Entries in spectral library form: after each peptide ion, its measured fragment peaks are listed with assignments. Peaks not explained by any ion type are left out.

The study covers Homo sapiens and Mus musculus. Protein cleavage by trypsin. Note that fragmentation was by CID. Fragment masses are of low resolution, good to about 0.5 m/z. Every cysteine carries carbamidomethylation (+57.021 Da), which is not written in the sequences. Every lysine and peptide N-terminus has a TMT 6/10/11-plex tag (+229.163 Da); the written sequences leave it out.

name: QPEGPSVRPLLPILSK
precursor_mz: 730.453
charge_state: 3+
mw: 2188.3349
mz: [916.9,803.7,358.3,584.2,541.1,786.4,1109.6,330.3,702.5,1110.7,787.5,463.3,868.4,646.2]
I: [100,36,13,11,10,8,7,6,6,5,4,4,2,2]
label: ["y15++","y13++","b1 or y1-H2O","b3","b8++","y5","y8","a1","b11++","y8 M+1","y5 M+1","y2","y14++","b10++"]
Confidence in the match: confident, 99%